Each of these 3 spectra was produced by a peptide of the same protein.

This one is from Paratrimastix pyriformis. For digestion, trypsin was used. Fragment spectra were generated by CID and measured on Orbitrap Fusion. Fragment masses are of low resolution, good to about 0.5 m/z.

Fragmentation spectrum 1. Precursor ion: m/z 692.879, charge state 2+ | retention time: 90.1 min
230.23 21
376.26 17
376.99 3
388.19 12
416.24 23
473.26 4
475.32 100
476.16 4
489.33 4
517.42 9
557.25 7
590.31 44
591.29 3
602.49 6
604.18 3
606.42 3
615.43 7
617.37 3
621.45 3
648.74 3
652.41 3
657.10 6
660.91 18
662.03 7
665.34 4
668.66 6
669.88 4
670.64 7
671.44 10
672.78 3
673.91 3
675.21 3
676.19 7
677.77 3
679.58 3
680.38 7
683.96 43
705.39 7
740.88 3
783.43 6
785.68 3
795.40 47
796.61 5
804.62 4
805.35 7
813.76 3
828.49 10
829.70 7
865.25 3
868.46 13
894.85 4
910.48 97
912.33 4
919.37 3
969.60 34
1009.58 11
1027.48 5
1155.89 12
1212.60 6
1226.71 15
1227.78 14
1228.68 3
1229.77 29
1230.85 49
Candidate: (+229.16)-WTYDDVK(+229.16) (firm)
What each peak is: 376.26 (y1) | 388.19 (a1) | 416.24 (b1) | 475.32 (y2) | 476.16 (y2 13C) | 489.33 (a2) | 517.42 (b2) | 590.31 (y3) | 591.29 (y3 13C) | 652.41 (a3) | 680.38 (b3) | 683.96 (precursor-H2O++) | 705.39 (y4) | 795.40 (b4) | 868.46 (y5) | 910.48 (b5) | 969.60 (y6) | 1009.58 (b6)

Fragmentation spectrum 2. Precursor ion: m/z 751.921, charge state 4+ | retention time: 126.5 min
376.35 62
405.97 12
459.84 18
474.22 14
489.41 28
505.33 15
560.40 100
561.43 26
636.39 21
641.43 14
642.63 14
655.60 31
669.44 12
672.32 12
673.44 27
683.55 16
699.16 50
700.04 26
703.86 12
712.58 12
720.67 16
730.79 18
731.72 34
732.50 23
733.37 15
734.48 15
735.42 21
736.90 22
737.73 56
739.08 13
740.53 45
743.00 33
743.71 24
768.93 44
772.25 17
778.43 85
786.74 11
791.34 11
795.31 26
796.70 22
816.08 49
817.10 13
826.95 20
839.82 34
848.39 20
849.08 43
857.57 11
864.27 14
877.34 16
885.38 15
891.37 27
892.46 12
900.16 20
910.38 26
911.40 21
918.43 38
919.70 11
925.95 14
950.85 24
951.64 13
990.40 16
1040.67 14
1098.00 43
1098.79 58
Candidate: (+229.16)-WTYDDVK(+229.16)VDDIGLTDHIALK(+229.16) (firm)
What each peak is: 376.35 (y1) | 405.97 (y5++) | 489.41 (y2) | 560.40 (y3) | 561.43 (y3 13C) | 655.60 (y10++) | 673.44 (y4) | 699.16 (y15+++) | 737.73 (y16+++) | 778.43 (b16+++) | 795.31 (b4) | 816.08 (b17+++) | 848.39 (b10++) | 910.38 (b5) | 1040.67 (b14++) | 1098.00 (b15++)

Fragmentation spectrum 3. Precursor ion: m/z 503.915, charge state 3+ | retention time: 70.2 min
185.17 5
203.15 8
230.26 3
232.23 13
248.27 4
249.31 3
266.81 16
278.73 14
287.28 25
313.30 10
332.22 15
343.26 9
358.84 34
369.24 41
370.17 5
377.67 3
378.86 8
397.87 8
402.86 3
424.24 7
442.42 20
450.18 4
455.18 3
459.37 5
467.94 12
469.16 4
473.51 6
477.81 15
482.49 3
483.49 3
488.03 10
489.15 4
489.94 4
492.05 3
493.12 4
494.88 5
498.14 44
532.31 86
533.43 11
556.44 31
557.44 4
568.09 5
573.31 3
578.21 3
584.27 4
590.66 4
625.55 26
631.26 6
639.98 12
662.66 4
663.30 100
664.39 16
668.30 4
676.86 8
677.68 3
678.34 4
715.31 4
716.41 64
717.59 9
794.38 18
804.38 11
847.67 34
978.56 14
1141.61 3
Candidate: (+229.16)-LVNC(+57.02)MMYHGR (firm)
What each peak is: 185.17 (y3++) | 232.23 (y2) | 266.81 (y4++) | 278.73 (b3++) | 332.22 (y5++) | 343.26 (b1) | 358.84 (b4++) | 369.24 (y3) | 370.17 (y3 13C) | 397.87 (y6++) | 442.42 (b2) | 477.81 (y7++) | 489.94 (b6++) | 498.14 (precursor-H2O+++) | 532.31 (y4) | 533.43 (y4 13C) | 556.44 (b3) | 557.44 (b3 13C) | 584.27 (y9++) | 639.98 (b8++) | 663.30 (y5) | 664.39 (y5 13C) | 668.30 (b9++) | 716.41 (b4) | 717.59 (b4 13C) | 794.38 (y6) | 847.67 (b5) | 978.56 (b6) | 1141.61 (b7)

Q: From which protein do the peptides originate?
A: 40S ribosomal protein S5-2 (PAPYR_2054, A0ABQ8UT22).

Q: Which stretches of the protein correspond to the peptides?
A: WTYDDVK (13-19), WTYDDVKVDDIGLTDHIALK (13-32), LVNCMMYHGR (61-70).

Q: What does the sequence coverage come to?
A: Coverage 16% (30/193 residues).